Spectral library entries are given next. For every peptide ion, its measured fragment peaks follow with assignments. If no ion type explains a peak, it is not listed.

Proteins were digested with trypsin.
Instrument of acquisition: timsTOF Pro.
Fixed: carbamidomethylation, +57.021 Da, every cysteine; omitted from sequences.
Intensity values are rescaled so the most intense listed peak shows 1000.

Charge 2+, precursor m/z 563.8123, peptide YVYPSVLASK
234.146; 29 (y2+)
235.146; 146 (a2+)
266.149; 63 (internal-PSV-H2O)
284.160; 80 (internal-PSV)
300.191; 31 (internal-SVL)
305.185; 105 (y3+)
397.245; 165 (internal-PSVL)
418.265; 259 (y4+)
447.224; 56 (internal-VYPS)
468.282; 105 (internal-PSVLA)
517.334; 145 (y5+)
555.312; 62 (internal-PSVLAS)
604.365; 269 (y6+)
683.408; 100 (y7-H2O+)
701.416; 1000 (y7+)
846.475; 87 (y8-H2O+)
864.481; 571 (y8+)
963.545; 49 (y9+)
Reliability: secure

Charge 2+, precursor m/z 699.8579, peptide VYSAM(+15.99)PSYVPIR
332.162; 59 (b3-H2O+)
348.154; 36 (internal-PSY)
385.257; 73 (y3+)
403.197; 27 (b4-H2O+)
421.206; 28 (b4+)
469.174; 54 (internal-YSAM(+15.99))
484.322; 47 (y4+)
647.389; 75 (y5+)
665.299; 35 (b6+)
752.330; 25 (b7+)
813.452; 47 (y7-H2O+)
831.471; 1000 (y7+)
914.513; 32 (y8-CH4SO+)
978.507; 167 (y8+)
985.544; 75 (y9-CH4SO+)
1049.547; 27 (y9+)
1072.578; 128 (y10-CH4SO+)
1136.582; 127 (y10+)
Reliability: secure

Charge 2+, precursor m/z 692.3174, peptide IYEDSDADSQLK
249.160; 232 (a2+)
389.133; 60 (internal-DSDA)
475.282; 165 (y4+)
495.168; 43 (internal-YEDS)
661.350; 186 (y6+)
683.313; 54 (precursor-H2O++)
776.379; 218 (y7+)
846.380; 45 (y8-NH3+)
863.412; 148 (y8+)
978.437; 537 (y9+)
1089.475; 253 (y10-H2O+)
1090.456; 68 (y10-NH3+)
1107.478; 1000 (y10+)
1270.541; 279 (y11+)
Reliability: secure

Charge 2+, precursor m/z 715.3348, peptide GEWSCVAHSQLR
373.150; 50 (b3+)
405.733; 47 (y7++)
416.262; 100 (y3+)
418.176; 38 (internal-SCVA)
460.185; 37 (b4+)
503.293; 288 (y4+)
602.203; 37 (b5-H2O+)
620.211; 93 (b5+)
622.345; 56 (y5-H2O+)
640.351; 764 (y5+)
694.361; 70 (y6-NH3+)
711.388; 1000 (y6+)
719.281; 41 (b6+)
810.458; 430 (y7+)
927.382; 53 (b8+)
970.491; 631 (y8+)
1039.504; 57 (y9-H2O+)
1057.521; 590 (y9+)
1226.565; 260 (y10-NH3+)
1243.596; 64 (y10+)
1429.667; 658 (precursor+)
Reliability: secure

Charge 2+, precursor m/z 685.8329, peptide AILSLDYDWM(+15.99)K
480.225; 134 (y3+)
595.252; 309 (y4+)
758.321; 373 (y5+)
809.342; 188 (y6-CH4SO+)
873.344; 483 (y6+)
986.427; 550 (y7+)
1009.462; 559 (y8-CH4SO+)
1073.458; 1000 (y8+)
1122.548; 463 (y9-CH4SO+)
1186.552; 405 (y9+)
Reliability: secure